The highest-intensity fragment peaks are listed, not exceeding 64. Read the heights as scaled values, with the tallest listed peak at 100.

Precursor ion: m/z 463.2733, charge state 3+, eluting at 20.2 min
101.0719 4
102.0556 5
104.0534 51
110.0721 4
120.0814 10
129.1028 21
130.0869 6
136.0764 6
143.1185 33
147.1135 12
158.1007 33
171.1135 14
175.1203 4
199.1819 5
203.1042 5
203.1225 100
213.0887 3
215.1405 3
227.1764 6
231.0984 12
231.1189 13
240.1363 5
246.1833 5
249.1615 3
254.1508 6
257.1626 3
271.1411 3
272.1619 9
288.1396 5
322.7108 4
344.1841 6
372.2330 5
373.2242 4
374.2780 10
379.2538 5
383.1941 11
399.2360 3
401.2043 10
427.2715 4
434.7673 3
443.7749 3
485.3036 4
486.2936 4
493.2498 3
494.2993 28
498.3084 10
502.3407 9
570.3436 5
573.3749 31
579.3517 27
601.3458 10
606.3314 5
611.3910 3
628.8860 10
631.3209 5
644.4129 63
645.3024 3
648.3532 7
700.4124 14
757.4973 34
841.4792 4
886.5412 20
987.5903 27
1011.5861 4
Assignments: 147.11 (y1 +K), 246.18 (y2 +V), 374.28 (y3 +K), 502.34 (y4 +Q), 573.37 (y5 +A), 644.41 (y6 +A), 322.71 (y6++), 757.50 (y7 +I), 379.25 (y7++), 886.54 (y8 +E), 443.77 (y8++), 987.59 (y9 +T), 494.30 (y9++), 579.35 (y11++ +GI), 628.89 (y12++ +V), 231.12 (b2 +MV), 288.14 (b3 +G), 631.32 (b6 +ITE), 129.10 (y1-H2O), 130.09 (y1-NH3), 434.77 (y8-H2O++), 570.34 (y11-H2O++), 203.12 (a2), 143.12 (GI-CO internal), 171.11 (GI internal), 203.10 (TE-CO internal), 213.09 (TE-H2O internal), 215.14 (IT internal), 231.10 (TE internal), 254.15 (GIT-H2O internal), 257.16 (QK internal), 271.14 (AAQ internal), 272.16 (GIT internal), 344.18 (ITE internal), 399.24 (AAQK internal), 401.20 (GITE internal), 427.27 (AQKV internal), 101.07 (Imm-Q), 102.06 (Imm-E), 104.05 (Imm-M)
Possible peptides:
#1 MVGITEIAAQKVK	0.99
Calculated monoisotopic mass: 1386.7905 Da
Backbone bonds with an ion: 12 of 12
Protein: FeS cluster biogenesis (DEACI_1807, A0A8S0WN96)
Position in protein: 1-13
Organism: Acididesulfobacillus acetoxydans

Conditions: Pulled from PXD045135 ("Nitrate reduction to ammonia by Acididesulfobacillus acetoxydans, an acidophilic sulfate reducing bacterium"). The sample comes from Acididesulfobacillus acetoxydans. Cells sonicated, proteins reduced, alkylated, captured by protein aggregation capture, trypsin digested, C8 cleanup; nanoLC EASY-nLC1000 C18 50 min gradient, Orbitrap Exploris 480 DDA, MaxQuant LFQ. Conditions of this sample: strain: DSM 29876; material: cells; medium: anoxic basal medium with glycerol and yeast extract; time: mid-exponential phase; treatment: nitrate as electron acceptor (20 mM nitrate). The digesting enzyme was trypsin. Spectra were recorded on Orbitrap Exploris 480 using HCD fragmentation.